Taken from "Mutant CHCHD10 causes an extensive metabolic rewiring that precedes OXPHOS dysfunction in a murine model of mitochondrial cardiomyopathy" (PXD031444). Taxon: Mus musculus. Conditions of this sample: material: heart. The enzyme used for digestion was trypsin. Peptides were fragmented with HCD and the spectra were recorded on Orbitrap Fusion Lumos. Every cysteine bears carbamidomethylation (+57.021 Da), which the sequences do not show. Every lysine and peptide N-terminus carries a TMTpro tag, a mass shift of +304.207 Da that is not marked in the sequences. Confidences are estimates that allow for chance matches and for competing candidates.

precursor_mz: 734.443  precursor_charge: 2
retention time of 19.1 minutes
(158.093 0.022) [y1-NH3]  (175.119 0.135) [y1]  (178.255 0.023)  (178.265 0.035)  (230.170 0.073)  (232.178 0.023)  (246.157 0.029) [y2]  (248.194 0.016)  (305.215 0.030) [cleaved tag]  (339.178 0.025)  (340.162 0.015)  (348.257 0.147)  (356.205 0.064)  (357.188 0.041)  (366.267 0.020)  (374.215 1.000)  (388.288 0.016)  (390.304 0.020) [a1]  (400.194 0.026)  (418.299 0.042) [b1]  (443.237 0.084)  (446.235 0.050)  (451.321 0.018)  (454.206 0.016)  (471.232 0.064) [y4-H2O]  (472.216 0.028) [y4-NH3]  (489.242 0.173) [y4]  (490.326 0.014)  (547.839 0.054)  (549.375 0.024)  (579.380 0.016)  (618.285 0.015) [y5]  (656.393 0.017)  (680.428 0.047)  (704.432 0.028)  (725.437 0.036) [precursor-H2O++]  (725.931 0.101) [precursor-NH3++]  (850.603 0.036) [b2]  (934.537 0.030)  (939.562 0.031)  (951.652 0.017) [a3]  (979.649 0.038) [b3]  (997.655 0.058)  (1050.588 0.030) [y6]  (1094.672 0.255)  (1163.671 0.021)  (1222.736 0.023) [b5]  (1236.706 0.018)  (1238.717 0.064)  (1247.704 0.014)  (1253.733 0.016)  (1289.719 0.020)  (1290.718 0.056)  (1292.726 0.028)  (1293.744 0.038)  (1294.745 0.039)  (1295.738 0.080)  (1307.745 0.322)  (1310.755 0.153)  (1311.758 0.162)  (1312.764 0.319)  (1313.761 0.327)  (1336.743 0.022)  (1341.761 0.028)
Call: LKEENAR
Reliability: almost certain
Molecular formula: C51[13C]14H112N14[15N]4O19 | Intensity explained: 17% | Backbone bonds with an ion: 5 of 6 | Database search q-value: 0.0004 | Protein: Coiled-coil domain-containing protein 89 (Ccdc89, Q9DA73) | Observed mass: 1466.871 Da | Residues the ladder does not order: E4-N5